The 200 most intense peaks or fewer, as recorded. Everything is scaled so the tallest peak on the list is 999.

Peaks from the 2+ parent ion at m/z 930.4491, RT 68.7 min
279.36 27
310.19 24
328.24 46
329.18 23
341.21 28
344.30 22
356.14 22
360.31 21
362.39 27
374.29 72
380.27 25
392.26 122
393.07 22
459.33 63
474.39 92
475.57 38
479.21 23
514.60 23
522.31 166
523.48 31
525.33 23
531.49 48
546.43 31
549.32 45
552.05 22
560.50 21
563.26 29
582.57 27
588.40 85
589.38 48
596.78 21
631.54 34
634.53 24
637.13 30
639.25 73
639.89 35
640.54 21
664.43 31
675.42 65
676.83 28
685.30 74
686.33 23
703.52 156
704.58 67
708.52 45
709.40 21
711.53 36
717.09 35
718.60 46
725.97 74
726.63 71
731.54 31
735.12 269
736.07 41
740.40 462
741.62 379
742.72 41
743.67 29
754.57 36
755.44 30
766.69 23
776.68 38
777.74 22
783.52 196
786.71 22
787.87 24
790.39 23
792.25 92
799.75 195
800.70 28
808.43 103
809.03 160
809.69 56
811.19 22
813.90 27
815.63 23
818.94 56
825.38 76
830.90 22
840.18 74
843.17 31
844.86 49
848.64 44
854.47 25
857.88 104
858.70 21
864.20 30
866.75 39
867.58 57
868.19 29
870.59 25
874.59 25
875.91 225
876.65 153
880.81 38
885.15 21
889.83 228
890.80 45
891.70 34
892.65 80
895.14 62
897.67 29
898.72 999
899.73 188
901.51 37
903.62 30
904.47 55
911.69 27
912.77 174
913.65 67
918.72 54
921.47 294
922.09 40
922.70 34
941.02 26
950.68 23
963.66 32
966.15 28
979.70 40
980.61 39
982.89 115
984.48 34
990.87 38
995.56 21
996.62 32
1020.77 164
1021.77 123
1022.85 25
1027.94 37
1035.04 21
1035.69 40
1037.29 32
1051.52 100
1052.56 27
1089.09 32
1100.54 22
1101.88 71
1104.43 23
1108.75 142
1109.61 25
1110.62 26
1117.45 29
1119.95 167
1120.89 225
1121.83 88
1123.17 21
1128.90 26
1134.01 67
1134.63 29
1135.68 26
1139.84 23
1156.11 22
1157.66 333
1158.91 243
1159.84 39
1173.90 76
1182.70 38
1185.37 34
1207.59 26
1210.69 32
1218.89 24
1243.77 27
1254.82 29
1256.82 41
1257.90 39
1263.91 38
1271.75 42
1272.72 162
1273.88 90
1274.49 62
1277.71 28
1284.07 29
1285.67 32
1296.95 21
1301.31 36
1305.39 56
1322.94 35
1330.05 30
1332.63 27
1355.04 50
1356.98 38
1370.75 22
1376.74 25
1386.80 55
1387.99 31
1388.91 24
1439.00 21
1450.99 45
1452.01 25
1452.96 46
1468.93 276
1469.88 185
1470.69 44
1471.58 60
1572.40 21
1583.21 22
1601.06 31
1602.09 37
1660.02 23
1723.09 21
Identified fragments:
b3-H2O	374.29
b3	392.26
b3 13C	393.07
y4	474.39
y4 13C	475.57
a5	560.50
b5	588.40
b6	703.52
b6 13C	704.58
y6	718.60
y14++	735.12
y15-H2O++	799.75
y15++	808.43
y8	892.65
b8	897.67
precursor-H2O++	921.47
b9-H2O	950.68
y9	963.66
y10	1020.77
y10 13C	1021.77
y11	1157.66
b12	1271.75
y12	1272.72
y12 13C	1273.88
b13	1386.80
b13 13C	1387.99
y14	1468.93
y14 13C	1469.88
ID: M(ox)PFPVN(deam)HGASSEDTLLK (0.99)
Share of listed intensity explained: 24% | Residues whose order the peaks leave open: M1-P2, P4-V5, T14-K17

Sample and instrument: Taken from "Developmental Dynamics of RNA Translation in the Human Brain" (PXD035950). Organism of origin: Homo sapiens. Conditions of this sample: material: cerebral cortex; time: prenatal. The digestion used trypsin. For these measurements the instrument was LTQ Orbitrap Velos and fragmentation was done by CID. Expect fragment mass errors of up to 0.5 m/z.